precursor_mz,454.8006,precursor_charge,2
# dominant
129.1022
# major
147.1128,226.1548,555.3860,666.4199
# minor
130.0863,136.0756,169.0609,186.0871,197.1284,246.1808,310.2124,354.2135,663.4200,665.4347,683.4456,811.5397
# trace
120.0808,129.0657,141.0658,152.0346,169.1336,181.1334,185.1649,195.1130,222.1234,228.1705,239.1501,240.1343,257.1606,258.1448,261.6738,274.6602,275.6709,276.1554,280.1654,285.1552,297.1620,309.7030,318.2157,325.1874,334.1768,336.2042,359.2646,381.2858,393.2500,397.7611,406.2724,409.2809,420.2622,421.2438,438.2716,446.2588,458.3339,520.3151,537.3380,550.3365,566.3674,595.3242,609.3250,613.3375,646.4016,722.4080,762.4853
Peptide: PKQPVIVK, 99%
Mods: none
Chemical formula: C43H77N11O10
Share of listed intensity explained: 69%
Bond coverage: 7 of 7
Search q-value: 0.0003
Observed mass: 907.587 Da
Specificity: one end was not made by the enzyme
Ions assigned: y1 (147.11) | y2 (246.18) | y3 (359.26) | y4 (458.33) | y5 (555.39) | y6 (683.45) | y7 (811.54) | y7²⁺ (406.27) | b2 (226.15) | b3 (354.21) | b5 (550.34) | b5²⁺ (275.67) | b6 (663.42) | b7 (762.49) | y1-H2O (129.10) | y1-NH3 (130.09) | y2-H2O (228.17) | y6-NH3 (666.42) | y7-NH3²⁺ (397.76) | b3-H2O (336.20) | internal PV-CO (169.13) | internal PV (197.13) | internal KQ (257.16) | internal PVI (310.21) | internal QPV (325.19) | internal PVIV (409.28) | internal QPVI (438.27)

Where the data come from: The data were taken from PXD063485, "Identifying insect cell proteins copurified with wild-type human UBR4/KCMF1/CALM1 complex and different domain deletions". Species sampled: Trichoplusia ni. Conditions of this sample: strain: High Five cells; material: purified recombinant human UBR4/KCMF1/CALM1 complex with copurified insect proteins; extract: HisTrap affinity and size-exclusion purification. Proteins were cut into peptides with trypsin. How were the spectra acquired? On Orbitrap Exploris 480, using HCD.